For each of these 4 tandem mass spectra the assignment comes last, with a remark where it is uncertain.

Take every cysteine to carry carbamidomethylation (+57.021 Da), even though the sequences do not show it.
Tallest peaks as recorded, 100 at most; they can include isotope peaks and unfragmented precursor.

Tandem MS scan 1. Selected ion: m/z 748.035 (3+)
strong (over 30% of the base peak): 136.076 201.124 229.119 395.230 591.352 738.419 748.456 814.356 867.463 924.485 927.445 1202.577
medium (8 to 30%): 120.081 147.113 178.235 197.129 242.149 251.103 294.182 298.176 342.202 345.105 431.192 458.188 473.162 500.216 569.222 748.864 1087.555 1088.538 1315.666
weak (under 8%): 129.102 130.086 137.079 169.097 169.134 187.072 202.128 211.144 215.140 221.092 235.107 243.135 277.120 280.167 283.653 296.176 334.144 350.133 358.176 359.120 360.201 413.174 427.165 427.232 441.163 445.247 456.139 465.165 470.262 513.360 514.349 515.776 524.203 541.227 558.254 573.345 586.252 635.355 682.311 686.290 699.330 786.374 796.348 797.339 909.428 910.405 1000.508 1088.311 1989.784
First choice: DIIQNDN[+0.9840]ILDYGEFPVTFK
Match probability: 85%
Alternatives: DIIQN[+0.9840]DNILDYGEFPVTFK (5%)
Ion assignments for the first candidate: imm. F = 120.08 | y(1)-H2O = 129.10 | y(1)-NH3 = 130.09 | imm. Y = 136.08 | imm. Y M+1 = 137.08 | y(1) = 147.11 | internal PV-CO = 169.13 | internal GE = 187.07 | internal PV = 197.13 | a(2) = 201.12 | a(2) M+1 = 202.13 | internal YG = 221.09 | b(2) = 229.12 | internal IQ = 242.15 | internal EF = 277.12 | internal PVT-H2O = 280.17 | y(2) = 294.18 | y(5)²⁺ = 296.18 | internal PVT = 298.18 | b(3) = 342.20 | internal NDN[+0.9840] = 345.11 | internal YGE = 350.13 | y(3) = 395.23 | internal GEFP = 431.19 | internal FPVT = 445.25 | internal NDN[+0.9840]I = 458.19 | internal DYGE = 465.17 | b(4) = 470.26 | internal QNDN[+0.9840] = 473.16 | y(5)-H2O = 573.35 | y(5) = 591.35 | b(6)-NH3 = 682.31 | b(6) = 699.33 | y(6) = 738.42 | b(7)-H2O = 796.35 | b(7)-NH3 = 797.34 | b(7) = 814.36 | y(7) = 867.46 | b(8)-H2O = 909.43 | y(8) = 924.49 | b(8) = 927.45 | y(9) = 1087.56 | y(10) = 1202.58 | y(11) = 1315.67

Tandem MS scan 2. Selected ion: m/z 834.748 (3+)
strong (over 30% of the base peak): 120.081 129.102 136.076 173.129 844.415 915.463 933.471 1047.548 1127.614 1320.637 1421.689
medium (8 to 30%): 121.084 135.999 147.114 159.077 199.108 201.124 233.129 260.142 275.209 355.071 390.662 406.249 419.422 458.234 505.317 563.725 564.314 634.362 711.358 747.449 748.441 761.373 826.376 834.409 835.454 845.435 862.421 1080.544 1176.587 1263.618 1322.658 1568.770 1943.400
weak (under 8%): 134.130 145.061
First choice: YPTLNTATAFTGSEDNALEVMKK selected as M+1
Match probability: 98%
Ion assignments: imm. F = 120.08 | imm. F M+1 = 121.08 | y(1)-H2O = 129.10 | imm. Y = 136.08 | internal GS = 145.06 | y(1) = 147.11 | internal TG = 159.08 | internal PT = 199.11 | a(2) = 233.13 | internal MK = 260.14 | y(2) = 275.21 | y(3) = 406.25 | y(4) = 505.32 | y(5) = 634.36 | y(13)²⁺ = 711.36 | y(6) = 747.45 | b(7) = 761.37 | precursor³⁺ = 834.41 | b(8)-H2O = 844.42 | b(8) = 862.42 | b(9)-H2O = 915.46 | b(9) = 933.47 | y(9) = 1047.55 | b(10) = 1080.54 | y(10) = 1176.59 | y(11) = 1263.62 | y(12) = 1320.64 | y(13) = 1421.69 | y(14) = 1568.77

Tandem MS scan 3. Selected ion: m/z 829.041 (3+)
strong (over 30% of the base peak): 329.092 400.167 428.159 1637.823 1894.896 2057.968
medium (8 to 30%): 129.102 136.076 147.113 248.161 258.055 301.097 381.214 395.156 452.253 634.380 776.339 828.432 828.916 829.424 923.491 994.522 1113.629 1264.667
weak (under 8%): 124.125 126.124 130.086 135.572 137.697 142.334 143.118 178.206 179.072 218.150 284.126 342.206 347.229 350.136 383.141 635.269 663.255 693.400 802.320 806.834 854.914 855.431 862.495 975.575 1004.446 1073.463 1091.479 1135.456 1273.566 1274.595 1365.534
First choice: CN[-17.0265]AVYGEYGSHGNVATELQAYAK
Match probability: 75%
Ion assignments: y(1)-H2O = 129.10 | y(1)-NH3 = 130.09 | imm. Y = 136.08 | y(1) = 147.11 | y(2) = 218.15 | b(2) = 258.06 | a(3) = 301.10 | b(3) = 329.09 | internal YGE = 350.14 | y(3) = 381.21 | a(4) = 400.17 | b(4) = 428.16 | y(4) = 452.25 | y(6) = 693.40 | y(16)²⁺ = 854.91 | y(8) = 923.49 | y(9) = 994.52 | y(12) = 1264.67 | y(18) = 1894.90 | y(19) = 2057.97

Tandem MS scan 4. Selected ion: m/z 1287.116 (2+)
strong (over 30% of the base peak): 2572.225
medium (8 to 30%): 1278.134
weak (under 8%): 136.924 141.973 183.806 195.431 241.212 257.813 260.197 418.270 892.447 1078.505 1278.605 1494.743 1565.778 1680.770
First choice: RPYMLAEEVEYIADSEGNSGTLK selected as M+1
Match probability: 60%
Ion assignments: y(2) = 260.20 | y(4) = 418.27 | y(9) = 892.45 | y(11) = 1078.51 | precursor-NH3²⁺ = 1278.13 | b(12) = 1494.74 | b(13) = 1565.78

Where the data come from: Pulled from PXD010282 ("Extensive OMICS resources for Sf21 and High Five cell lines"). Species in the dataset: Spodoptera frugiperda and Trichoplusia ni. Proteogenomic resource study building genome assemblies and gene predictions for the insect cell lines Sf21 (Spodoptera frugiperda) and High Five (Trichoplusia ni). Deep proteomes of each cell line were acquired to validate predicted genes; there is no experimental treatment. Proteins were digested with trypsin. Note that fragments of known charge are reported as if singly charged.